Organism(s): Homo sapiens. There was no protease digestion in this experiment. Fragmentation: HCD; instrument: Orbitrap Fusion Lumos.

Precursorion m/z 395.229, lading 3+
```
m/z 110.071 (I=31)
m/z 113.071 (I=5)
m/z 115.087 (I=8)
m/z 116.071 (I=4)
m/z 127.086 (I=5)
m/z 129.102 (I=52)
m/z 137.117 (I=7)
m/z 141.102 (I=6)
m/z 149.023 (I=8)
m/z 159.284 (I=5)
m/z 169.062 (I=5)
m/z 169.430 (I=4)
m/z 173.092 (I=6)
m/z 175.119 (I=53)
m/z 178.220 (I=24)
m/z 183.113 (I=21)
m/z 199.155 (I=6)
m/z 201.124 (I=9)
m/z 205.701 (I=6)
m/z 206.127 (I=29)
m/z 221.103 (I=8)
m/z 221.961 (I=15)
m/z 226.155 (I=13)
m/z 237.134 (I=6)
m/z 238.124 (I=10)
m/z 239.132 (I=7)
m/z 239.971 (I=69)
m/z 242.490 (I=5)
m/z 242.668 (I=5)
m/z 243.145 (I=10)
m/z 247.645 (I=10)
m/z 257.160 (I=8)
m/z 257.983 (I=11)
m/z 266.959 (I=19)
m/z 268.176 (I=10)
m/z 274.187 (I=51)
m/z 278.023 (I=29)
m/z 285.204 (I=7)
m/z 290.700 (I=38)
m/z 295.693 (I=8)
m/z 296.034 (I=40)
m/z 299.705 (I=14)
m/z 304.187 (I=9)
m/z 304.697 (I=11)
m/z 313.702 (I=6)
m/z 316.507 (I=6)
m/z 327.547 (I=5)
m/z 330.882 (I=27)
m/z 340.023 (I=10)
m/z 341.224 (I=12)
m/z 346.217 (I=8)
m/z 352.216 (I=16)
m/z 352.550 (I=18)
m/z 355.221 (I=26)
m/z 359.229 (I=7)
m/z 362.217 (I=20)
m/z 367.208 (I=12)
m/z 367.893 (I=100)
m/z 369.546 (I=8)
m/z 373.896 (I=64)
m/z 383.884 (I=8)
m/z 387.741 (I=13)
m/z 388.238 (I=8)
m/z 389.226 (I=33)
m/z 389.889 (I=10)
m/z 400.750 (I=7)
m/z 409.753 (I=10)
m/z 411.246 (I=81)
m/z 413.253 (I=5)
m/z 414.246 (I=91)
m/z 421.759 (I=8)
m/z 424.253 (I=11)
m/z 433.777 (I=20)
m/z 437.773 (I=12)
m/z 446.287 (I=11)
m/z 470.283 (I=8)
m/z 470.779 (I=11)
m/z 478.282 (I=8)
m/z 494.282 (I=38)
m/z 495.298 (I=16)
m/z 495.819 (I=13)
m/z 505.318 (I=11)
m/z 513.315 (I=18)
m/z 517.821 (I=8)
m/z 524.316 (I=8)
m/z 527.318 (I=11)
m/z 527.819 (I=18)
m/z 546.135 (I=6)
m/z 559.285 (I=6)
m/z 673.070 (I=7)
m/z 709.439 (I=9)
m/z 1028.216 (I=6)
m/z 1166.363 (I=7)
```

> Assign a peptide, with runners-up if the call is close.
EVRKLM(ox)HVR
Estimated confidence: 0.99

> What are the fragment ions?
- y3, 411.25
- prec-64^3, 373.90
- y1, 175.12
- y2, 274.19
- y4-64, 494.28
- prec-18^3, 389.23
- imm H, 110.07
- y3^2, 206.13
- b4, 513.32
- y8^3 iso1, 352.55
- y8^2, 527.82
- y8^3, 352.22
- b4-18, 495.30
- y8-64^2, 495.82
- b3-18, 367.21
- y7-64^2, 446.29
- b5-18^2, 304.70
- b6-64, 709.44
- a2, 201.12
- y7^2, 478.28
- b4^2, 257.16
- b5^2, 313.70